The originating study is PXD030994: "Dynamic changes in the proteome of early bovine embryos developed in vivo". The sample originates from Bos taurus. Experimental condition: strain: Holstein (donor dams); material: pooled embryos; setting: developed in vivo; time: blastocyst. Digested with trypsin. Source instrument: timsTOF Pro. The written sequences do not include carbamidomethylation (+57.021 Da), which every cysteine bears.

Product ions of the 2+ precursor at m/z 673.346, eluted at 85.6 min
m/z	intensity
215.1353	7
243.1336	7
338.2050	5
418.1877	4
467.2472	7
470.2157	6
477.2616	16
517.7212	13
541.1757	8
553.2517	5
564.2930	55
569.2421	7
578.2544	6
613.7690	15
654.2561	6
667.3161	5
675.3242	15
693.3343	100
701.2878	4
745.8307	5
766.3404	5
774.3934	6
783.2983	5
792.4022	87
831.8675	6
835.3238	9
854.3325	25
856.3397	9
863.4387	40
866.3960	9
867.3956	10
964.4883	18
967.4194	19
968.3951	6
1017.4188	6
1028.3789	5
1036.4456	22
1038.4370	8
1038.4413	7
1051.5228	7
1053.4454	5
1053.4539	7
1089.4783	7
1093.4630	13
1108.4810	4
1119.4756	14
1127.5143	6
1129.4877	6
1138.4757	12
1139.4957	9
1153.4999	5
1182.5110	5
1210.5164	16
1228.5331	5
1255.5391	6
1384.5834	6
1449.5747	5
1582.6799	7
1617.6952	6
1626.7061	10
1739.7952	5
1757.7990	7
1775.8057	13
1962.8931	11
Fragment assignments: y4+ at 477.2616 | y5+ at 564.2930 | y6-H2O+ at 675.3242 | y6+ at 693.3343 | y7-H2O+ at 774.3934 | y7+ at 792.4022 | b9-NH3+ at 967.4194
Suggested sequence: QAEKPVESDSKK
Estimated confidence: probable
Other candidates: n/a
PTMs: none
Elemental formula: C56H96N16O22
Monoisotopic mass: 1344.6885 Da
Intensity explained: 38%
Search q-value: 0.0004
Protein match: Ryanodine receptor 2 (RYR2, E1BHV1)